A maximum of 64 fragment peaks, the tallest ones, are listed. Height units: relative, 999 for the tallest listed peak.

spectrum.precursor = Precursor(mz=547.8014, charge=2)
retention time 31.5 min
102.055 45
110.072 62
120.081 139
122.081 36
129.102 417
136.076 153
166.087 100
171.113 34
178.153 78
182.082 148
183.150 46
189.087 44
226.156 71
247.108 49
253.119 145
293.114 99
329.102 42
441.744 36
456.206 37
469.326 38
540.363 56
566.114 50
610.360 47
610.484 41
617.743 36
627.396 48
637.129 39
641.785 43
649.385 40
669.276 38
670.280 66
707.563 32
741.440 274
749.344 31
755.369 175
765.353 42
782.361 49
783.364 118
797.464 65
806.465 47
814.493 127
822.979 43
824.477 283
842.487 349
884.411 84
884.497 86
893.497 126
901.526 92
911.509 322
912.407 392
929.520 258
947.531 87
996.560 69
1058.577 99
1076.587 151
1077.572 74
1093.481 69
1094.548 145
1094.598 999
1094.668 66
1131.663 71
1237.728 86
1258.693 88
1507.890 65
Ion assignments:
- precursor, 1094.598
- b8, 842.487
- b9-18, 911.509
- b8-18, 824.477
- b7, 741.440
- b9, 929.520
- y2, 253.119
- Imm-F, 120.081
- a8, 814.493
- y1, 166.087
- a9, 901.526
- b5, 540.363
- b6, 627.396
- b4, 469.326
Putative peptide: KRALASNTSF (99%)
Mods: none
Elemental formula: C47H79N15O15
Calculated monoisotopic mass: 1093.5880 Da
Intensity explained: 44%
Backbone bonds with an ion: 6 of 9
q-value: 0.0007

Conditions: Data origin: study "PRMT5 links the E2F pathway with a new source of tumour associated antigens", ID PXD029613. Origin (species): Homo sapiens. The sample: strain: HCT116; material: colon cancer cells. Peptides analyzed as is, no protease digest. The peptides were measured on Orbitrap Fusion Lumos.